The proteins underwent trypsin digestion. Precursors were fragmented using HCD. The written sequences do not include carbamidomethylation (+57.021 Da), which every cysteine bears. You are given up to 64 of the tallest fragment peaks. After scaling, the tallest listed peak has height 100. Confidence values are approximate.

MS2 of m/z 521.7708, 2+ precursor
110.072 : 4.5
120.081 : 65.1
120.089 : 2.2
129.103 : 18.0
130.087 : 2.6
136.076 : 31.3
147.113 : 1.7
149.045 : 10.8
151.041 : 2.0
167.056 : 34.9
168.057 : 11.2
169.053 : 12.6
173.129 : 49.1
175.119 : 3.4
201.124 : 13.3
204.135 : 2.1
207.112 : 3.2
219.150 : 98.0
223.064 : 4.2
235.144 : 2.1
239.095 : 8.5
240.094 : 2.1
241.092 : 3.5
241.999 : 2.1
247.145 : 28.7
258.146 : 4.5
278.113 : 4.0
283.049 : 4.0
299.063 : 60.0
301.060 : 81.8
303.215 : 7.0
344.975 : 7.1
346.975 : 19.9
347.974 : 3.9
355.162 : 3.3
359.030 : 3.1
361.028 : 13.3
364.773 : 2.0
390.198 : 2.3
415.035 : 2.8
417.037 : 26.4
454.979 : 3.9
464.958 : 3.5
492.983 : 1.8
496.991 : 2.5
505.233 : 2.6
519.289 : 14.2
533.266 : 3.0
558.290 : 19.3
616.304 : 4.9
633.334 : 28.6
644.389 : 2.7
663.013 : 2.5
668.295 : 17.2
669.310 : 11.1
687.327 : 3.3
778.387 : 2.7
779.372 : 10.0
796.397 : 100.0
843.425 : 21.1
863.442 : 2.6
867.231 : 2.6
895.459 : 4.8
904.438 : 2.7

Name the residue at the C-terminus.
K, lysine.

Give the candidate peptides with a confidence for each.
FVYNSERK
How sure: 99%
Alternatives: none in contention

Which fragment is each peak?
imm F 120.081, y1-H2O 129.103, y1-NH3 130.087, imm Y 136.076, y1 147.113, a2 219.150, b2 247.145, internal YN 278.113, y2 303.215, y4 519.289, y5-NH3 616.304, y5 633.334, y6-H2O 778.387, y6-NH3 779.372, y6 796.397, y7 895.459